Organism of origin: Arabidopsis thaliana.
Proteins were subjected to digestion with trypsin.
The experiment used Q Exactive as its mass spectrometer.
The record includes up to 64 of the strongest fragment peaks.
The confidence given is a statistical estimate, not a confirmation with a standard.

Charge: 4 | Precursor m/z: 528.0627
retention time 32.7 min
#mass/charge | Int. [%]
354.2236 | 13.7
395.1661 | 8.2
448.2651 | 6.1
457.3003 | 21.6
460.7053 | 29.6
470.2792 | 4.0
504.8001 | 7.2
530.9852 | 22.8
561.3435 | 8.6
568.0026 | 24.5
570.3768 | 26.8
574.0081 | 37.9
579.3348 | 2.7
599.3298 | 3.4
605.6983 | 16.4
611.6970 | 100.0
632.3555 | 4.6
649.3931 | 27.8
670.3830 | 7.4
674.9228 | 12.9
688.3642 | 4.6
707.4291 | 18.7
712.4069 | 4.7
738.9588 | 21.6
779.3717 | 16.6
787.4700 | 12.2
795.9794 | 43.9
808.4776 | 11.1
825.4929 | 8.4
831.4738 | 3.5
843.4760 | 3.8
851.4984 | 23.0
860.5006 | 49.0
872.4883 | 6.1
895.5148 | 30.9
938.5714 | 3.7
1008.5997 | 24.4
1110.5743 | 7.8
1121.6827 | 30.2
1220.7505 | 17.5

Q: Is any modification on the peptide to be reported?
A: The answer is no.

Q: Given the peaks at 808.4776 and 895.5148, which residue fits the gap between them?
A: The two peaks differ by 87.0372; this matches serine (S), residue mass 87.0320.

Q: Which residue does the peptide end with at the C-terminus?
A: K (lysine).

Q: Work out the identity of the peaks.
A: 570.3768 y5; 707.4291 y6; 354.2236 y6^2; 808.4776 y7; 895.5148 y8; 448.2651 y8^2; 1008.5997 y9; 504.8001 y9^2; 1121.6827 y10; 561.3435 y10^2; 1220.7505 y11; 674.9228 y12^2; 738.9588 y14^2; 795.9794 y15^2; 530.9852 y15^3; 860.5006 y16^2; 574.0081 y16^3; 611.6970 y17^3; 649.3931 y18^3; 787.4700 y15-NH3^2; 851.4984 y16-H2O^2

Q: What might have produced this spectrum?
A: YLIENGAKVILSTHLGRPK
Estimated confidence: confident